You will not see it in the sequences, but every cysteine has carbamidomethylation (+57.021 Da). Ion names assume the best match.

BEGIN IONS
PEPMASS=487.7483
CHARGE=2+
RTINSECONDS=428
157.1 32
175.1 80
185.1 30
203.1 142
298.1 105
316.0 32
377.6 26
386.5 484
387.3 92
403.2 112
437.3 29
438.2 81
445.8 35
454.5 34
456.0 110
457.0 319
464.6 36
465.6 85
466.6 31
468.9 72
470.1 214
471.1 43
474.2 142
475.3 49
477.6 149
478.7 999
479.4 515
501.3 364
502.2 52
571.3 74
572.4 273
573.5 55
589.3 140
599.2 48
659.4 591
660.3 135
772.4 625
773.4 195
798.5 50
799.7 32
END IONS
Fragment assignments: 501.3: y4, 572.4: y5 +A, 659.4: y6 +S, 772.4: y7 +L, 437.3: y8^2 +T, 203.1: b2 +TT, 403.2: b4 +LS, 474.2: b5 +A, 589.3: b6 +D, 157.1: y1-H2O, 185.1: b2-H2O, 298.1: b3-H2O, 571.3: b6-H2O, 175.1: y1 or a2, 386.5: y7^2 or y3, 478.7: p-H2O^2, 475.3: b5 isotope, 502.2: y4 isotope, 573.5: y5 isotope, 660.3: y6 isotope, 773.4: y7 isotope
Possible identities:
* TTLSADPNR (99%)
Monoisotopic mass: 973.4829 Da; Precursor error: -0.8 ppm; Explained intensity: 70%; Bond coverage: 6 of 8; Protein match: Phosphoenolpyruvate carboxykinase (ATP) (LEL_02854, A0A162KSX6); Observed mass: 973.482 Da; Order taken from the database: P7-R9

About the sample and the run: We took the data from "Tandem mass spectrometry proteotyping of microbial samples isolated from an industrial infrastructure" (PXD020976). Proteolytic enzyme: trypsin. Data were collected on LTQ Orbitrap. Fragment m/z values are accurate only to about 0.5.